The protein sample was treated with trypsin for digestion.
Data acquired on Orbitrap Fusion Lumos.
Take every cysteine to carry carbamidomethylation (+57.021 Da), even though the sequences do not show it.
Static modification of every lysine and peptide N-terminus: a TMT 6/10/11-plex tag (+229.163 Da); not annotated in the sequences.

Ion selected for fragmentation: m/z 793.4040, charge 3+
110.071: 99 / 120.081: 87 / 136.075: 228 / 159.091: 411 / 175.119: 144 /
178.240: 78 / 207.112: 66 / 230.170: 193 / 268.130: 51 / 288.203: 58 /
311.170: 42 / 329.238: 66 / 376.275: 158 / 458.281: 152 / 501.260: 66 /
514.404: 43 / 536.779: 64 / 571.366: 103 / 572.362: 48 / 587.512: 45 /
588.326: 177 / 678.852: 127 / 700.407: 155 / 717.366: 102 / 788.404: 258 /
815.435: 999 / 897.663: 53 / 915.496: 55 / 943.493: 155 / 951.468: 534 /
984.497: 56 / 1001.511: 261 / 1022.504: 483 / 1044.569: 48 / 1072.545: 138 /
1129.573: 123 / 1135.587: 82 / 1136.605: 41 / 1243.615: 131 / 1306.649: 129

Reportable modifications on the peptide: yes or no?
No modification to report.

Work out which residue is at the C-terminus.
Arginine, R.

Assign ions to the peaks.
175.12 y1 +R
288.20 y2 +L
588.33 y4 +YH
717.37 y5 +E
788.40 y6 +A
951.47 y7 +Y
1022.50 y8 +A
1135.59 y9 +L
1306.65 y11 +GN
329.24 b1 +V
458.28 b2 +E
571.37 b3 +L
700.41 b4 +E
815.44 b5 +D
1001.51 b6 +W
1072.55 b7 +A
1129.57 b8 +G
1243.62 b9 +N
110.07 imm H
136.08 imm Y
159.09 imm W
230.17 intact tag

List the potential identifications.
VELEDWAGNLAYAEYHLR (confidence 99%)

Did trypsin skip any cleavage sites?
None were missed.

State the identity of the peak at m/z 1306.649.
The ion y11 gives the peak at m/z 1306.649; it corresponds to the last 11 residues (GNLAYAEYHLR), charge 1+.